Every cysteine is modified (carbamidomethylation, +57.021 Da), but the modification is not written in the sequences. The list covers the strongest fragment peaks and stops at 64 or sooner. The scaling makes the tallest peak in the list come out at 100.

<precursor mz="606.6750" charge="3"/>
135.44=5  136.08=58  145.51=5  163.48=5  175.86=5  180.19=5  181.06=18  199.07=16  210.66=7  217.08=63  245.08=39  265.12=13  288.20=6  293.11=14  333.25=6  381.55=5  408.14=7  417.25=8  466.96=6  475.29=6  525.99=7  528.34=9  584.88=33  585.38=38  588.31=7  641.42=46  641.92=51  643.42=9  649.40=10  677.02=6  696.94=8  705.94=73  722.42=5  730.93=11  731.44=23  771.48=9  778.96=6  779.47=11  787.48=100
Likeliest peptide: DEYELLRKQLLERL
Confidence: 99%
Modifications: none; Chemical formula: C81H136N22O25; Calculated monoisotopic mass: 1817.0047 Da; Mass error: -0.8 ppm; Intensity explained: 79%; Bond coverage: 9 of 13; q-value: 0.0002; Residues the ladder does not order: D1-E2, R7-K8, R13-L14
What each peak is:
ion	m/z
y12++	787.48
y11++	705.94
a2	217.08
immonium Y	136.08
y10++ isotope	641.92
y10++	641.42
b2	245.08
y9++ isotope	585.38
y9++	584.88
internal EY	293.11
internal EY-CO	265.12
y8++	528.34
y6	771.48
y5	643.42
y3	417.25
y11-H2O++	696.94
b9++	588.31
b3	408.14
y2	288.20
y12-NH3++	778.96

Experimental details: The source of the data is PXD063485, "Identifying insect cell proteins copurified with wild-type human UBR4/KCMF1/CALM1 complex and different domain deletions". organism=Trichoplusia ni. Experimental condition: strain: High Five cells; material: purified recombinant human UBR4/KCMF1/CALM1 complex with copurified insect proteins; extract: HisTrap affinity and size-exclusion purification. The proteins had been digested by Asp-N. The instrument in this experiment was Orbitrap Exploris 480; ions were fragmented by HCD.